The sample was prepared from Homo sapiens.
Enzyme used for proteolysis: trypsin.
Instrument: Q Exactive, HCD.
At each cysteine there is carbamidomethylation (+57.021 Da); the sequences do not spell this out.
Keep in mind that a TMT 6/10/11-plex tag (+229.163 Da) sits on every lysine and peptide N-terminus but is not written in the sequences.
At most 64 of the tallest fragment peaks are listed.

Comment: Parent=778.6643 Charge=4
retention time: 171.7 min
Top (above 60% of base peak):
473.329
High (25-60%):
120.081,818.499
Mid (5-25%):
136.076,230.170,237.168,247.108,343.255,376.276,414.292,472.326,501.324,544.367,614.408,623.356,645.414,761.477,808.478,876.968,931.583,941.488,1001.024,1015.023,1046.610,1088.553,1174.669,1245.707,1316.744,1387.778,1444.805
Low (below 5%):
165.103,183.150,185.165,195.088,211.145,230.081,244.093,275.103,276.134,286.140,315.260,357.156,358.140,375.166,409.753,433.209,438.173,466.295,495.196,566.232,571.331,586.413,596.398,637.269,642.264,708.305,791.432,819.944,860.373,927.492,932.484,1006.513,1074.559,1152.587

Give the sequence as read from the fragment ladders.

The neutral mass is 3110.628 Da for the 4+ precursor at m/z 778.6643.

y-ion series, C-terminus onward, starting at 19.018 (water plus a proton):
y1 376.276: +357.258 = K(+229.16)
y2 473.329: +97.053 = P
y3 544.367: +71.038 = A
y4 645.414: +101.047 = T
y5 808.478: +163.064 = Y
From the final y ion to the full peptide (MH+): 2303.16 = an unread stretch

Take a proton (1.007) as the start and read the b series from the N-terminus:
b1 343.255: +342.248 = L/I with the terminal +229.16
b2 414.292: +71.037 = A
b3 501.324: +87.032 = S
b4 614.408: +113.084 = L/I
b5 761.477: +147.069 = F
b6 818.499: +57.022 = G
b7 931.583: +113.084 = L/I
b8 1046.610: +115.027 = D
b9 1174.669: +128.059 = Q
b10 1245.707: +71.038 = A
b11 1316.744: +71.037 = A
b12 1387.778: +71.034 = A
b13 1444.805: +57.027 = G

From b 1444.805, y 808.478 and the neutral mass: 859.36 = an unread stretch

Together the steps give LASLFGLDQAAAG<gap 859.36>YTAPK, with each open stretch written as its mass. Each L may be isoleucine.

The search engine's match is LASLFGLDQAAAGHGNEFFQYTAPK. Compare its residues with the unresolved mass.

The gap of 859.36 is HGNEFFQ, calculated 859.361.
Its calculated mass is 3110.623 Da, and the precursor gives 3110.628.

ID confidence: 0.99
Peak identities: 120.081 -> imm. F, 136.076 -> imm. Y, 195.088 -> internal GH, 230.170 -> cleaved tag, 237.168 -> y2²⁺, 244.093 -> internal DQ, 276.134 -> internal FQ, 286.140 -> internal GLD, 315.260 -> a1, 343.255 -> b1, 376.276 -> y1, 414.292 -> b2, 433.209 -> internal FGLD, 438.173 -> internal HGNE, 473.329 -> y2, 501.324 -> b3, 544.367 -> y3, 586.413 -> a4, 596.398 -> b4-H2O, 614.408 -> b4, 645.414 -> y4, 761.477 -> b5, 791.432 -> b14²⁺, 808.478 -> y5, 818.499 -> b6, 819.944 -> b15²⁺, 876.968 -> b16²⁺, 931.583 -> b7, 932.484 -> b17-H2O²⁺, 941.488 -> b17²⁺, 1006.513 -> b18-NH3²⁺, 1015.023 -> b18²⁺, 1046.610 -> b8, 1088.553 -> b19²⁺, 1152.587 -> b20²⁺, 1174.669 -> b9, 1245.707 -> b10, 1316.744 -> b11, 1387.778 -> b12, 1444.805 -> b13